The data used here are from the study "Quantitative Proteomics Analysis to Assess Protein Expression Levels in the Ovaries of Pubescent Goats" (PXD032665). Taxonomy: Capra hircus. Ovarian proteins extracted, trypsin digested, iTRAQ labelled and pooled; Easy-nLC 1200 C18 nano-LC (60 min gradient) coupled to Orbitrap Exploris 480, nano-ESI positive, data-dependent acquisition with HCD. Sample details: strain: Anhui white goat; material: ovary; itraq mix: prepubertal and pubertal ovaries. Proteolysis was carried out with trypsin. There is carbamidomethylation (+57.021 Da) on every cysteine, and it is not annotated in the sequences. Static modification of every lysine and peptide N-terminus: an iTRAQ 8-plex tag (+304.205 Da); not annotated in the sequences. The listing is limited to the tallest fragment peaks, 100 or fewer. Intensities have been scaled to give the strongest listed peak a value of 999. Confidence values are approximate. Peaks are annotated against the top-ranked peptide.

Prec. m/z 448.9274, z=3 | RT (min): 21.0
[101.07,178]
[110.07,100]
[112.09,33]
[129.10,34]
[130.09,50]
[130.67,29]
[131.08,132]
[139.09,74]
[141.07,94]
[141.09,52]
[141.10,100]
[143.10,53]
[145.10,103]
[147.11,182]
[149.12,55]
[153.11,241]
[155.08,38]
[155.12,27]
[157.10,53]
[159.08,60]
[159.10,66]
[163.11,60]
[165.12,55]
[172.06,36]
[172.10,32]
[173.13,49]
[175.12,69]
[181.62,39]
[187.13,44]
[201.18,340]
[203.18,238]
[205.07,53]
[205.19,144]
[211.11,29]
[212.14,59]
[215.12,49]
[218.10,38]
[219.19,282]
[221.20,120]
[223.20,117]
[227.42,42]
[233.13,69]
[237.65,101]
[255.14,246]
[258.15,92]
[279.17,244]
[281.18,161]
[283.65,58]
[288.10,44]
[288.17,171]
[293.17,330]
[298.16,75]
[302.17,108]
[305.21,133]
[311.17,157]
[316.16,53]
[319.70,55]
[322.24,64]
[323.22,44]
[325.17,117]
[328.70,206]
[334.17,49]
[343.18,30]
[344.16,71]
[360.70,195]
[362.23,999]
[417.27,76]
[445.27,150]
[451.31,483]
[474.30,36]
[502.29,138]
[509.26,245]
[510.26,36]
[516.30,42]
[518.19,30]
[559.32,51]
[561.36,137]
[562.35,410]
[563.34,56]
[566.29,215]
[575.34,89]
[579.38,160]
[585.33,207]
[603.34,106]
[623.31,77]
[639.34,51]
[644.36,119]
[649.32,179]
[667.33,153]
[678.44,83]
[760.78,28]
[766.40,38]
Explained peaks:
451.31: y1 +K
579.38: y2 +Q
678.44: y3 +V
362.23: b1 +G
509.26: b2 +M[Oxidation]
566.29: b3 +G
667.33: b4 +T
766.40: b5 +V
561.36: y2-H2O
562.35: y2-NH3
445.27: b2-CH4SO
502.29: b3-CH4SO
603.34: b4-CH4SO
649.32: b4-H2O
639.34: a4
101.07: imm Q
Top hit: GM[Oxidation]GTVQK
Est. probability: 99%
Modifications: oxidation on M2
Monoisotopic mass: 1343.7692 Da
Error: -6.6 ppm
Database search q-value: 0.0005